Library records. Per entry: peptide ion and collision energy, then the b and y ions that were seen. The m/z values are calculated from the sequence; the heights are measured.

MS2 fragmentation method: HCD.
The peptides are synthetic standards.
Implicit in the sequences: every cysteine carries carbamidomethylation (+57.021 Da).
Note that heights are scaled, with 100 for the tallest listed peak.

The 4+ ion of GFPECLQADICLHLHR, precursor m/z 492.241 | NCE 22
175.119 1 y(1)
205.097 9 b(2)
312.178 1 y(2)
355.187 1 y(8)+++
378.866 2 y(9)+++
418.221 3 y(6)++
421.552 1 y(10)+++
425.262 1 y(3)
431.193 1 b(4)
459.247 1 y(11)+++
474.763 8 y(7)++
512.591 1 y(12)+++
532.277 16 y(8)++
555.605 1 y(13)+++
562.321 2 y(4)
567.795 46 y(9)++
587.956 100 y(14)+++
591.223 5 b(5)
631.825 9 y(10)++
675.405 1 y(5)
688.367 2 y(11)++
704.307 2 b(6)
768.382 5 y(12)++
832.366 1 b(7)
832.903 1 y(13)++
835.436 1 y(6)

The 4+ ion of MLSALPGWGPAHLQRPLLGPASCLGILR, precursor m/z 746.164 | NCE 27
175.119 5 y(1)
245.132 19 b(2)
288.203 2 y(2)
332.164 3 b(3)
403.201 9 b(4)
516.285 7 b(5)
613.338 3 b(6)
670.359 1 b(7)
709.405 5 y(20)+++
730.379 2 b(14)++
771.432 5 y(21)+++
804.421 3 b(23)+++
822.790 100 y(23)+++
856.439 6 b(8)
860.485 15 y(24)+++
884.164 3 y(25)+++
913.174 41 y(26)+++
913.498 51 b(17)++
950.869 4 y(27)+++
998.551 2 b(19)++
1035.094 5 y(19)++
1063.604 5 y(20)++
1185.155 2 y(22)++
1233.681 5 y(23)++

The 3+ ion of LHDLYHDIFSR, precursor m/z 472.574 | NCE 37
175.119 31 y(1)
183.592 1 b(3)++
205.113 1 y(3)++
251.150 52 b(2)
261.655 1 y(4)++
262.151 16 y(2)
366.177 67 b(3)
387.698 58 y(6)++
390.195 3 b(6)++
409.219 58 y(3)
447.709 10 b(7)++
469.230 13 y(7)++
479.261 12 b(4)
522.303 89 y(4)
525.772 3 y(8)++
583.285 9 y(9)++
621.301 1 b(10)++
637.330 100 y(5)
642.325 7 b(5)
651.815 2 y(10)++
774.389 29 y(6)
894.410 1 b(7)
937.453 13 y(7)
1050.537 6 y(8)
1165.564 5 y(9)

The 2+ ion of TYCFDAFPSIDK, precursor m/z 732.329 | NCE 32
147.113 5 y(1)
262.140 16 y(2)
265.118 20 b(2)
375.224 8 y(3)
389.211 1 y(7)++
425.149 11 b(3)
462.256 7 y(4)
559.309 100 y(5)
572.217 1 b(4)
600.274 3 y(10)++
681.805 1 y(11)++
687.244 1 b(5)
706.377 20 y(6)
758.281 1 b(6)
777.414 18 y(7)
892.441 30 y(8)
905.350 1 b(7)
1039.510 25 y(9)
1199.540 23 y(10)
1362.604 1 y(11)

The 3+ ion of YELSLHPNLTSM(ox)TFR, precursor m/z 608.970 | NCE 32
175.119 8 y(1)
293.113 96 b(2)
322.187 5 y(2)
329.155 1 y(5)++
379.679 1 y(6)++
406.197 5 b(3)
477.738 1 b(8)++
493.229 2 b(4)
493.242 2 y(8)++
541.769 19 y(9)++
570.270 6 y(4)
606.313 1 b(5)
610.298 30 y(10)++
657.302 16 y(5)
666.840 6 y(11)++
701.837 2 b(12)++
710.356 30 y(12)++
743.372 4 b(6)
758.350 20 y(6)
766.898 82 y(13)++
831.419 28 y(14)++
871.434 6 y(7)
954.468 1 b(8)
985.477 9 y(8)
1082.530 100 y(9)
1219.589 5 y(10)

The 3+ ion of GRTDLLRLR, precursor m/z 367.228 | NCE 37
158.092 9 b(3)++
175.119 49 y(1)
214.130 8 b(2)
215.606 1 b(4)++
222.656 2 y(3)++
279.198 5 y(4)++
288.203 24 y(2)
315.178 6 b(3)
335.740 57 y(5)++
393.253 9 y(6)++
406.741 6 b(7)++
430.204 100 b(4)
443.777 23 y(7)++
463.283 1 b(8)++
543.289 21 b(5)
557.388 2 y(4)
656.373 4 b(6)

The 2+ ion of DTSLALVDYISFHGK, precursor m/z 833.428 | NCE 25
147.113 2 y(1)
204.134 13 y(2)
217.082 6 b(2)
304.114 15 b(3)
341.193 15 y(3)
417.198 20 b(4)
488.235 51 b(5)
575.294 31 y(5)
589.814 6 y(10)++
601.319 36 b(6)
625.332 13 y(11)++
681.874 13 y(12)++
688.378 14 y(6)
700.388 19 b(7)
725.390 23 y(13)++
775.914 6 y(14)++
815.415 7 b(8)
851.441 29 y(7)
966.468 91 y(8)
978.478 6 b(9)
1065.536 100 y(9)
1091.562 4 b(10)
1178.620 80 y(10)
1249.658 64 y(11)
1362.742 8 y(12)
1449.774 6 y(13)
1462.721 7 b(13)
1519.743 2 b(14)

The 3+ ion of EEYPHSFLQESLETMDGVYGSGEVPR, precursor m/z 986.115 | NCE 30
175.119 11 y(1)
259.092 11 b(2)
272.172 34 y(2)
371.240 13 y(3)
557.304 16 y(5)
644.336 14 y(6)
701.358 63 y(7)
864.421 100 y(8)
963.489 14 y(9)
1003.452 12 b(8)
1020.511 46 y(10)
1131.510 15 b(9)
1135.538 51 y(11)
1260.553 7 b(10)
1266.578 17 y(12)
1347.585 6 b(11)
1367.626 15 y(13)

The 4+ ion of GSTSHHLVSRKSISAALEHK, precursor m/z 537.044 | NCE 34
145.061 32 b(2)
147.113 100 y(1)
263.653 6 y(4)++
284.172 58 y(2)
299.171 19 y(5)++
378.206 8 y(7)++
413.214 19 y(3)
470.199 8 b(5)
493.267 11 b(14)+++
526.298 38 y(4)
542.311 8 y(10)++
559.325 35 y(15)+++
597.336 48 y(5)
605.011 32 y(16)+++
607.258 15 b(6)
621.334 17 b(18)+++
634.022 36 y(17)+++
639.339 11 b(12)++
663.878 18 y(12)++
667.704 60 y(18)+++
668.373 67 y(6)
713.412 37 y(13)++
755.405 22 y(7)
769.954 36 y(14)++
810.434 17 b(16)++
838.484 34 y(15)++
931.498 12 b(18)++

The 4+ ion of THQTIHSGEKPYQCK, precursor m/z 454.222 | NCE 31
147.113 18 y(1)
239.114 90 b(2)
307.143 30 y(2)
348.163 71 y(5)++
359.685 17 b(6)++
367.172 19 b(3)
403.201 5 b(7)++
411.861 39 y(10)+++
431.712 7 b(8)++
435.202 20 y(3)
468.220 28 b(4)
483.238 10 y(12)+++
496.233 16 b(9)++
503.248 7 b(13)+++
505.242 22 y(8)++
525.924 21 y(13)+++
548.758 100 y(9)++
556.591 7 b(14)+++
560.281 12 b(10)++
571.611 33 y(14)+++
581.304 17 b(5)
598.265 30 y(4)
617.288 41 y(10)++
673.830 9 y(11)++
695.318 72 y(5)
724.354 11 y(12)++
754.368 6 b(13)++
1096.509 6 y(9)